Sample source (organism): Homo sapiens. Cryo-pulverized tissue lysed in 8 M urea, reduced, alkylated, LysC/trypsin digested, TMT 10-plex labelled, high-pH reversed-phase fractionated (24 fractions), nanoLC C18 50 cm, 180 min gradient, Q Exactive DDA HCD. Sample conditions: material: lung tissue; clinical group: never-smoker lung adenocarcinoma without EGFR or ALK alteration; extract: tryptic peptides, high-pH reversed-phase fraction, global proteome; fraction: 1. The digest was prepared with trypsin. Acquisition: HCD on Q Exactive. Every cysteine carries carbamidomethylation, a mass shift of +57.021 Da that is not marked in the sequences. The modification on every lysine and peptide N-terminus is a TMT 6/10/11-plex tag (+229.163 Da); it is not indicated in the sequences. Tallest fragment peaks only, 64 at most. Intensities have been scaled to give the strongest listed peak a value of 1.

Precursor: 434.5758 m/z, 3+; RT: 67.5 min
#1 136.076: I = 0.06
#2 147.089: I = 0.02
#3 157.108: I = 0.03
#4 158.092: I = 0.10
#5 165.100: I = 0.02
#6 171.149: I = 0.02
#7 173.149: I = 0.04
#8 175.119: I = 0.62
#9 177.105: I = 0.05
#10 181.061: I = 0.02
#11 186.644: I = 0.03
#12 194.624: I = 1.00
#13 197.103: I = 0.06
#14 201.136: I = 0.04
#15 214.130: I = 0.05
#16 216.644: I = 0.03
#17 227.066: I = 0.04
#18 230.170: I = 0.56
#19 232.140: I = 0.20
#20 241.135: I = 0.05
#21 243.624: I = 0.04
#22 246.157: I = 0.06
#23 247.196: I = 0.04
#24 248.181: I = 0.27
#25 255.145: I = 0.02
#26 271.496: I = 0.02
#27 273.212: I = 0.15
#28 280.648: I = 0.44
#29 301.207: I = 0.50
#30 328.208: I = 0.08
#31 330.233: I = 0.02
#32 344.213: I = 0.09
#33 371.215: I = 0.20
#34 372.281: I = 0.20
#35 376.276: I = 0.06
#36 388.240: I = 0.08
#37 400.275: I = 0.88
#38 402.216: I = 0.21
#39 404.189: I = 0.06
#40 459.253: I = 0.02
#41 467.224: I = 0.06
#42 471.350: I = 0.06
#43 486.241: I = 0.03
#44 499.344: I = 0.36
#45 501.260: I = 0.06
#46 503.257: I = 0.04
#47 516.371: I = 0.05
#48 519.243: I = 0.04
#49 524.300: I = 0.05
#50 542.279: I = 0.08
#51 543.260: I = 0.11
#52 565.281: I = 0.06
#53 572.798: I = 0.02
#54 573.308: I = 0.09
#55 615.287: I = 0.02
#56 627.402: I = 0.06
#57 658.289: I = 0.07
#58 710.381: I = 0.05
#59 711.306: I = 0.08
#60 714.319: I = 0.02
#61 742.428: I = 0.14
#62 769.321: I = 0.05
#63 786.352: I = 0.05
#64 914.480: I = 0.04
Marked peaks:
175.119: y1
388.240: y3
194.624: y3²⁺
280.648: y5²⁺
501.260: y9²⁺
301.207: b1
400.275: b2
499.344: b3
627.402: b4
742.428: b5
914.480: b7
157.108: y1-H2O
158.092: y1-NH3
371.215: y3-NH3
486.241: y4-NH3
243.624: y4-NH3²⁺
542.279: y5-H2O
543.260: y5-NH3
658.289: y6-NH3
786.352: y7-NH3
273.212: a1
372.281: a2
471.350: a3
214.130: internal-GR
230.170: whole tag
Matches:
- AVVQDGDGRR - 99%
Chemical formula: C50[13C]4H93N18[15N]O18 | Monoisotopic mass: 1300.7051 Da | Backbone bonds with an ion: 7 of 9 | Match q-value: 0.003 | Protein: Band 4.1-like protein 2 (EPB41L2, O43491) | Location: 585-594 | Neutral mass: 1300.706 Da | Specificity: one end was not made by the enzyme | Residues whose order the peaks leave open: G6-D7, G8-R9